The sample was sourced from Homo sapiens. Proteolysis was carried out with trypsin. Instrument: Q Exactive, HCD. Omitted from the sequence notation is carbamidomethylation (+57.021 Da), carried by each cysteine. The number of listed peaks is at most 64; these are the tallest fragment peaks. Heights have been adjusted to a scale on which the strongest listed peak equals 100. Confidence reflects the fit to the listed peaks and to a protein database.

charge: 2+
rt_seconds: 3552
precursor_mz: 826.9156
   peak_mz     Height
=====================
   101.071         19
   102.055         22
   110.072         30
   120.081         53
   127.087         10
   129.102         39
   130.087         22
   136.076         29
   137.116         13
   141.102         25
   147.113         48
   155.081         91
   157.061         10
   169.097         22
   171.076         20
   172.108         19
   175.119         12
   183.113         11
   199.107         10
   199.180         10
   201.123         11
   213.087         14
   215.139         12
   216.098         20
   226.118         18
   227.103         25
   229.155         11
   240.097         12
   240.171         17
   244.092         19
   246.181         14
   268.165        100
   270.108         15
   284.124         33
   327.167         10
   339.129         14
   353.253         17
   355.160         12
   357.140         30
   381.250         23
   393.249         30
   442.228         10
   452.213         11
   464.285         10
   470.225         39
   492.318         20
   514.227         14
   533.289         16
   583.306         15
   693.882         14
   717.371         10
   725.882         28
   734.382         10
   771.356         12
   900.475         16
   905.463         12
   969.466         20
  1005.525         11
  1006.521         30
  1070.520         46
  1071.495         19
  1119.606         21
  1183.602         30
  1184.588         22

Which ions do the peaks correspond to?
- y1, 147.113
- y2, 246.181
- y3, 393.249
- y4, 492.318
- y8, 969.466
- y9, 1070.520
- y10, 1183.602
- y13^2+, 725.882
- b4, 357.140
- b5, 470.225
- b6, 583.306
- y1-H2O, 129.102
- y1-NH3, 130.087
- y2-NH3, 229.155
- y9-CH4SO, 1006.521
- y10-CH4SO, 1119.606
- y13-CH4SO^2+, 693.882
- y13-NH3^2+, 717.371
- b4-H2O, 339.129
- b5-H2O, 452.213
- a5, 442.228
- int(PGL), 268.165
- int(DPG), 270.108
- int(PGLL), 381.250
- immonium F, 120.081

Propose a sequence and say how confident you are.
  SDPGLLTNTM[+15.9949]DVFVK (0.99)

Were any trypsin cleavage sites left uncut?
The peptide contains none.